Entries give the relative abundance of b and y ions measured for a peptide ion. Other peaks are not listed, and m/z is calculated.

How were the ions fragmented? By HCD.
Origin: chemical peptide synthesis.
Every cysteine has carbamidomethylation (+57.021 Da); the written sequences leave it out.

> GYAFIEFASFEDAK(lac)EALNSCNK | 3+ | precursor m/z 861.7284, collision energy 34
[147.113,89] [y_1]
[221.092,90] [b_2]
[261.156,42] [y_2]
[292.129,100] [b_3]
[439.198,36] [b_4]

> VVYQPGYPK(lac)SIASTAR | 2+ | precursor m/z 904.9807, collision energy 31
[175.119,6] [y_1]
[199.144,45] [b_2]
[362.207,13] [b_3]
[434.236,4] [y_4]
[453.256,1] [y_8^2]
[490.266,6] [b_4]
[501.783,21] [y_9^2]
[505.273,7] [y_5]
[583.314,5] [y_10^2]
[618.357,8] [y_6]
[652.848,1] [b_11^2]
[660.351,30] [y_12^2]
[705.389,6] [y_7]
[724.381,2] [y_13^2]
[807.404,3] [b_7]
[855.446,1] [y_15^2]
[904.456,92] [b_8]
[1002.558,66] [y_9]
[1165.621,4] [y_10]
[1191.604,1] [b_10]
[1222.643,11] [y_11]
[1304.688,1] [b_11]
[1319.695,100] [y_12]
[1447.754,4] [y_13]
[1610.817,3] [y_14]

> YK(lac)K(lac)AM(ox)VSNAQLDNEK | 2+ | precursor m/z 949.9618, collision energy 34
[147.113,28] [y_1]
[364.187,100] [b_2]
[390.198,36] [y_3]
[505.225,55] [y_4]
[564.303,80] [b_3]
[618.309,50] [y_5]
[1018.480,44] [y_9]
[1117.548,43] [y_10]
[1335.621,43] [y_12]

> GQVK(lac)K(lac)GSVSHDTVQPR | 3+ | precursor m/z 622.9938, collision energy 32
[175.119,11] [y_1]
[186.087,100] [b_2]
[272.172,44] [y_2]
[285.156,16] [b_3]
[400.230,9] [y_3]
[426.720,11] [y_7^2]
[470.236,5] [y_8^2]
[485.272,5] [b_4]
[499.299,9] [y_4]
[519.770,1] [y_9^2]
[563.286,6] [y_10^2]
[591.797,49] [y_11^2]
[600.346,12] [y_5]
[685.388,3] [b_5]
[691.855,45] [y_12^2]
[715.373,13] [y_6]
[791.913,43] [y_13^2]
[829.441,2] [b_7]
[841.447,29] [y_14^2]
[852.432,17] [y_7]
[939.464,15] [y_8]
[1038.533,3] [y_9]
[1125.565,4] [y_10]
[1182.586,18] [y_11]
[1382.702,2] [y_12]

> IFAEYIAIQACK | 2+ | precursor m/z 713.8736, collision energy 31
[147.113,51] [y_1]
[261.160,100] [b_2]
[307.143,25] [y_2]
[332.197,28] [b_3]
[378.181,42] [y_3]
[461.239,25] [b_4]
[506.239,22] [y_4]
[548.279,17] [y_9^2]
[619.323,45] [y_5]
[624.303,9] [b_5]
[690.360,61] [y_6]
[737.387,13] [b_6]
[803.444,48] [y_7]
[921.508,10] [b_8]
[966.508,38] [y_8]
[1095.550,20] [y_9]
[1166.587,43] [y_10]
[1313.656,11] [y_11]

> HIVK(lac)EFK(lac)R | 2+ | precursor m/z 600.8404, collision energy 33
[175.119,8] [y_1]
[251.150,39] [b_2]
[326.177,6] [y_4^2]
[350.219,6] [b_3]
[375.235,1] [y_2]
[426.235,1] [y_5^2]
[475.769,1] [y_6^2]
[522.303,6] [y_3]
[550.335,2] [b_4]
[651.346,10] [y_4]
[679.377,1] [b_5]
[826.446,1] [b_6]
[851.462,25] [y_5]
[950.531,100] [y_6]
[1063.615,32] [y_7]

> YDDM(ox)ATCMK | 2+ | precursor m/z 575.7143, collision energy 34
[147.113,65] [y_1]
[278.153,67] [y_2]
[279.098,100] [b_2]
[394.124,89] [b_3]
[541.160,15] [b_4]
[612.197,5] [b_5]

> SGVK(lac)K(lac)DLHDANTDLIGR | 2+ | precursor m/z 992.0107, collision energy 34
[175.119,34] [y_1]
[232.140,22] [y_2]
[244.129,11] [b_3]
[345.224,14] [y_3]
[444.245,30] [b_4]
[458.309,50] [y_4]
[644.361,19] [b_5]
[655.323,8] [b_11^2]
[670.334,9] [y_12^2]
[674.383,8] [y_6]
[759.388,16] [b_6]
[770.392,17] [y_13^2]
[788.426,20] [y_7]
[859.463,66] [y_8]
[870.450,29] [y_14^2]
[974.490,91] [y_9]
[1009.531,11] [b_8]
[1111.549,100] [y_10]
[1124.558,21] [b_9]
[1195.595,10] [b_10]
[1224.633,42] [y_11]
[1339.660,74] [y_12]
[1525.713,14] [b_13]
[1539.776,43] [y_13]

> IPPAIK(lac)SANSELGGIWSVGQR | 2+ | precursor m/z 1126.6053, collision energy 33
[175.119,83] [y_1]
[211.144,57] [b_2]
[360.199,30] [y_3]
[379.234,100] [b_4]
[546.299,42] [y_5]
[732.379,24] [y_6]
[902.484,21] [y_8]
[959.506,43] [y_9]
[1072.590,21] [y_10]
[1288.664,28] [y_12]
[1402.707,31] [y_13]
[1473.745,35] [y_14]
[1560.776,47] [y_15]

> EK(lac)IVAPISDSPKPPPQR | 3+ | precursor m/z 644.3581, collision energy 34
[175.119,48] [y_1]
[330.166,33] [b_2]
[400.230,5] [y_3]
[443.250,14] [b_3]
[453.761,7] [y_8^2]
[497.283,14] [y_4]
[554.791,15] [y_10^2]
[594.336,60] [y_5]
[611.333,5] [y_11^2]
[659.859,100] [y_12^2]
[695.378,71] [y_13^2]
[744.912,37] [y_14^2]
[801.454,18] [y_15^2]
[819.484,32] [y_7]
[906.516,21] [y_8]
[1021.543,12] [y_9]
[1108.575,24] [y_10]
[1221.659,4] [y_11]
[1318.711,13] [y_12]

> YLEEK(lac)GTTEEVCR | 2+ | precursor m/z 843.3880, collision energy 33
[175.119,73] [y_1]
[277.155,100] [b_2]
[406.197,40] [b_3]
[535.240,17] [b_4]
[735.356,6] [b_5]
[793.351,6] [y_6]
[951.420,66] [y_8]

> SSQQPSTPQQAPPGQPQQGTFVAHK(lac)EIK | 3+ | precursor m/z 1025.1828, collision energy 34
[147.113,7] [y_1]
[175.071,8] [b_2]
[260.197,7] [y_2]
[303.130,12] [b_3]
[431.188,18] [b_4]
[589.356,13] [y_4]
[726.414,14] [y_5]
[777.917,22] [y_13^2]
[797.452,15] [y_6]
[896.520,8] [y_7]
[918.984,6] [y_16^2]
[967.510,100] [y_17^2]
[1043.588,8] [y_8]
[1179.614,10] [y_21^2]
[1201.658,21] [y_10]
[1329.716,11] [y_11]
[1554.828,39] [y_13]
[1836.960,11] [y_16]
[1934.013,17] [y_17]

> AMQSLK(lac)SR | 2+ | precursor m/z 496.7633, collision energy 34
[175.119,10] [y_1]
[203.085,15] [b_2]
[262.151,26] [y_2]
[288.179,3] [y_4^2]
[331.143,4] [b_3]
[331.695,1] [y_5^2]
[395.725,1] [y_6^2]
[418.175,2] [b_4]
[461.245,1] [y_7^2]
[462.267,33] [y_3]
[575.351,26] [y_4]
[662.383,100] [y_5]
[790.442,86] [y_6]
[921.482,2] [y_7]

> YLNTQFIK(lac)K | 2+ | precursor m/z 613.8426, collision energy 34
[147.113,31] [y_1]
[277.155,37] [b_2]
[347.229,100] [y_2]
[391.198,9] [b_3]
[460.313,39] [y_3]
[607.381,44] [y_4]
[735.440,15] [y_5]
[836.488,38] [y_6]
[950.531,94] [y_7]
[1063.615,19] [y_8]